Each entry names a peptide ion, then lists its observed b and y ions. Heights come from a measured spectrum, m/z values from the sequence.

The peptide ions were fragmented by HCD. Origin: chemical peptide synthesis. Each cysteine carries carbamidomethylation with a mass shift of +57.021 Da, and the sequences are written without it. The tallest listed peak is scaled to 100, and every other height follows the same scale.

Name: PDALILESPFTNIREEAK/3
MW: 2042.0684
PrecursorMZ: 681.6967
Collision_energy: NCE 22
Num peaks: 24
147.1128 2 y1
213.0870 20 b2
218.1499 11 y2
284.1241 30 b3
347.1925 1 y3
397.2082 49 b4
480.7591 1 y8++
510.2922 37 b5
602.8196 11 y10++
623.3763 17 b6
632.3362 1 y5
646.3357 32 y11++
710.8570 52 y12++
752.4189 7 b7
767.3990 100 y13++
823.9410 68 y14++
839.4509 2 b8
859.4632 1 y7
880.4831 17 y15++
913.4702 6 b16++
916.0016 21 y16++
948.9887 1 b17++
973.5151 13 y17++
1204.6321 1 y10

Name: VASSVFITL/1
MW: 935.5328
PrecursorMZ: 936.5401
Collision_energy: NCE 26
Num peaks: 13
171.1128 3 b2
233.1496 22 y2
258.1448 8 b3
345.1768 28 b4
346.2336 4 y3
444.2453 58 b5
493.3021 27 y4
591.3137 100 b6
592.3705 5 y5
679.4025 1 y6
704.3978 66 b7
766.4345 3 y7
805.4454 23 b8

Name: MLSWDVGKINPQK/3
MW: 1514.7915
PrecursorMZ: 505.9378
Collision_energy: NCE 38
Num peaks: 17
147.1128 37 y1
245.1318 23 b2
275.1714 12 y2
332.1638 9 b3
372.2242 100 y3
392.7374 12 y7++
442.2716 18 y8++
486.2671 51 y4
499.7851 13 y9++
592.8248 11 y10++
599.3511 31 y5
636.3408 9 y11++
727.4461 16 y6
784.4676 95 y7
883.5359 34 y8
998.5629 66 y9
1184.6422 3 y10

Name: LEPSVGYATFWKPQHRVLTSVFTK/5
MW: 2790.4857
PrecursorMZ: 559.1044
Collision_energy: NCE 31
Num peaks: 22
147.1128 25 y1
243.1339 56 b2
248.1605 20 y2
395.2289 9 y3
427.2187 6 b4
514.3035 8 y13+++
526.2871 7 b5
576.3299 36 y14+++
583.3086 36 b6
625.3527 66 y15+++
659.0353 79 y16+++
682.7143 64 y17+++
706.9041 100 y12++
737.0687 11 y18+++
737.7285 6 b19+++
746.3719 15 b7
756.0759 27 y19+++
770.9515 26 y13++
789.0987 12 y20+++
818.1094 18 y21+++
863.9912 28 y14++
937.5254 8 y15++

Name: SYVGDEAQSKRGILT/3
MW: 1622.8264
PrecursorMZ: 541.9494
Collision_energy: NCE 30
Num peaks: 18
120.0655 3 y1
233.1496 2 y2
251.1026 31 b2
350.1711 2 b3
407.1925 1 b4
451.7745 1 y8++
487.2931 4 y9++
551.8144 11 y10++
559.3562 2 y5
609.3279 8 y11++
637.8386 77 y12++
687.3728 100 y13++
768.9045 2 y14++
774.4832 4 y7
902.5418 3 y8
973.5789 2 y9
1102.6215 1 y10
1274.6699 1 y12

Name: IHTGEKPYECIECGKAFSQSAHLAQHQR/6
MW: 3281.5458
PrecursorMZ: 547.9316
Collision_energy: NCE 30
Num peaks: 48
175.1190 17 y1
220.6219 10 y3++
251.1503 100 b2
297.1632 15 y7+++
303.1775 29 y2
320.1697 5 y5++
320.8423 6 y8+++
349.8529 4 y9+++
352.1979 11 b3
376.7117 13 y6++
409.2194 4 b4
440.2365 23 y3
445.2412 57 y7++
463.7402 4 b8++
470.5726 3 y12+++
480.7597 14 y8++
524.2758 37 y9++
528.2615 7 b9++
536.9500 4 y14+++
538.2620 11 b5
555.9571 8 y15+++
568.2950 20 y4
588.3051 10 y10++
608.2768 16 b10++
609.3007 41 y16+++
625.2906 6 b16+++
631.8210 34 y11++
639.3322 56 y5
652.3149 31 y17+++
664.8188 5 b11++
666.3569 8 b6
690.0096 17 y18+++
703.3240 5 b18+++
705.3553 20 y12++
729.3401 9 b12++
740.8738 34 y13++
743.3531 17 y19+++
752.4162 37 y6
786.3673 9 y20+++
804.9213 4 y14++
833.4321 13 y15++
840.7217 4 y21+++
873.0727 14 y22+++
889.4751 12 y7
913.4474 9 y16++
937.4322 6 b16++
977.9687 6 y17++
1047.5443 4 y9

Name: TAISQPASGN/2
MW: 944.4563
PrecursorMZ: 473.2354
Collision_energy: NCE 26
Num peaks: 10
133.0608 65 y1
173.0921 19 b2
190.0822 30 y2
277.1143 26 y3
286.1761 25 b3
348.1514 5 y4
373.2082 9 b4
445.2041 100 y5
501.2667 18 b5
669.3566 6 b7